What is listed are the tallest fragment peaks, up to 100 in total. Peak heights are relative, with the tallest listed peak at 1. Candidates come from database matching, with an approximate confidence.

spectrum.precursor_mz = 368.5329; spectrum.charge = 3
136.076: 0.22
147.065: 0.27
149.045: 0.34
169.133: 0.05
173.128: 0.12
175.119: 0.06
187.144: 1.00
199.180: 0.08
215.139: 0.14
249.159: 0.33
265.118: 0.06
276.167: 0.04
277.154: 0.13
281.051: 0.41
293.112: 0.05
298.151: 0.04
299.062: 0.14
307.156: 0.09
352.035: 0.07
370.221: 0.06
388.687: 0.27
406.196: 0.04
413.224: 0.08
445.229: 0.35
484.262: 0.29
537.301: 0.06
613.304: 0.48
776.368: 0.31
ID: TIIYEAHTR (50%) / TILYEAHTR (50%)
I/L variants: identical fragment masses.
Fragment ions, assuming the first:
| m/z | ion |
|---|---|
| 175.119 | y1 |
| 276.167 | y2 |
| 413.224 | y3 |
| 484.262 | y4 |
| 613.304 | y5 |
| 307.156 | y5^2+ |
| 776.368 | y6 |
| 388.687 | y6^2+ |
| 445.229 | y7^2+ |
| 215.139 | b2 |
| 298.151 | y5-H2O^2+ |
| 187.144 | a2 |
| 249.159 | internal IY-CO |
| 265.118 | internal YE-CO |
| 277.154 | internal IY |
| 293.112 | internal YE |
| 406.196 | internal IYE |
| 136.076 | immonium Y |

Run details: Recorded for this sample: material: biological traces on historical clothing; extract: SDS-PAGE single band, trypsin digest. Protease: trypsin. The mass spectrometer was Orbitrap Astral.